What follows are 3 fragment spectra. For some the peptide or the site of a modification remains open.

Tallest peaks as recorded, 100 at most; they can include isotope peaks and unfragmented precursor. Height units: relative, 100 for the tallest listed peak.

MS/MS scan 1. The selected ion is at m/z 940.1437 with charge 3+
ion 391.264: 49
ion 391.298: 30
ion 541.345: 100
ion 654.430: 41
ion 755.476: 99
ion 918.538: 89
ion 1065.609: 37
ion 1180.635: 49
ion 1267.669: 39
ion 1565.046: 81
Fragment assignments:
m/z 541.345: y5
m/z 654.430: y6 +L
m/z 755.476: y7 +T
m/z 918.538: y8 +Y
m/z 1065.609: y9 +F
m/z 1180.635: y10 +D
m/z 1267.669: y11 +S
Match: LYSLEVTMTTPESVSDFYTLPVGIR [fairly confident, 90%]

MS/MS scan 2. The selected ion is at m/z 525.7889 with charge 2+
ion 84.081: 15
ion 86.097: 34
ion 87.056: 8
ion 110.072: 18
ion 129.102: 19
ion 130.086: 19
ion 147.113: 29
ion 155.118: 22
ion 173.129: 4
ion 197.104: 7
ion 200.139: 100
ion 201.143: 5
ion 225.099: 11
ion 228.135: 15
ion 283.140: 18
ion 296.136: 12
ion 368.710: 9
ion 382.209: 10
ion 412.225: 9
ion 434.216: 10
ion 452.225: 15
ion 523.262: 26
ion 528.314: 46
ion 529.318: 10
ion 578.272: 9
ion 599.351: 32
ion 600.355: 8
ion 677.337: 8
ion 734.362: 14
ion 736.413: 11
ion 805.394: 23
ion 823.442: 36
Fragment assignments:
m/z 147.113: y1 +K
m/z 528.314: y5
m/z 599.351: y6 +A
m/z 736.413: y7 +H
m/z 368.710: y7^2
m/z 823.442: y8 +S
m/z 412.225: y8^2
m/z 228.135: b2 +[Carbamidomethyl]-GI
m/z 452.225: b4 +SH
m/z 523.262: b5 +A
m/z 734.362: b7 +PN
m/z 805.394: b8 +A
m/z 129.102: y1-H2O
m/z 130.086: y1-NH3
m/z 434.216: b4-H2O
m/z 87.056: a1
m/z 200.139: a2
m/z 197.104: internal SH-CO
m/z 225.099: internal SH
m/z 283.140: internal APN
m/z 296.136: internal SHA
m/z 382.209: internal PNAV
m/z 84.081: immonium K-NH3
m/z 86.097: immonium L/I
m/z 110.072: immonium H
m/z 201.143: a2 isotope
m/z 529.318: y5 isotope
m/z 600.355: y6 isotope
Match: [Carbamidomethyl]-GISHAPNAVK [leaning, 70%]; alternatively something unlisted [doubtful, 30%]

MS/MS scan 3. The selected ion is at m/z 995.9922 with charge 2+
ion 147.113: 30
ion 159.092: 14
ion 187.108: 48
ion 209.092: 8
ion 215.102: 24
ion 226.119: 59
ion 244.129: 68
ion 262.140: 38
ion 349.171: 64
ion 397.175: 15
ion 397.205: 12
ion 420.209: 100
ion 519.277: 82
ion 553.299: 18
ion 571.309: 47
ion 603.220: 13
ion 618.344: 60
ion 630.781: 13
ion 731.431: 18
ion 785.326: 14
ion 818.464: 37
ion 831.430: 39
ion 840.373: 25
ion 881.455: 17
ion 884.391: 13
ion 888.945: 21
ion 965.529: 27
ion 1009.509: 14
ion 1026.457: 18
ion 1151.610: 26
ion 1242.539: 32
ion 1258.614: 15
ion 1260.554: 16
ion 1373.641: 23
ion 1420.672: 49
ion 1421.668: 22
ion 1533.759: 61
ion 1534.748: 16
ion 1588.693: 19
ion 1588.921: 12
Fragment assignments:
m/z 147.113: y1 +K
m/z 262.140: y2 +D
m/z 349.171: y3 +S
m/z 420.209: y4 +A
m/z 519.277: y5 +V
m/z 618.344: y6 +V
m/z 731.431: y7 +I
m/z 818.464: y8 +S
m/z 965.529: y9 +F
m/z 1151.610: y10 +W
m/z 1420.672: y13 +N[Ammonia-loss]GD
m/z 1533.759: y14 +L
m/z 831.430: y15^2 +K
m/z 888.945: y16^2 +D
m/z 215.102: b2 +DV
m/z 571.309: b5 +DKL
m/z 840.373: b8 +N[Ammonia-loss]GD
m/z 1026.457: b9 +W
m/z 1260.554: b11 +FS
m/z 630.781: b11^2
m/z 1373.641: b12 +I
m/z 244.129: y2-H2O
m/z 553.299: b5-H2O
m/z 1242.539: b11-H2O
m/z 187.108: a2
m/z 159.092: immonium W
m/z 1421.668: y13 isotope
Match: DVDKLN[Ammonia-loss]GDWFSIVVASDK [leaning, 70%]; alternatively something unlisted [doubtful, 30%]

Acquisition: organism=Rattus norvegicus. Proteins were subjected to digestion with trypsin.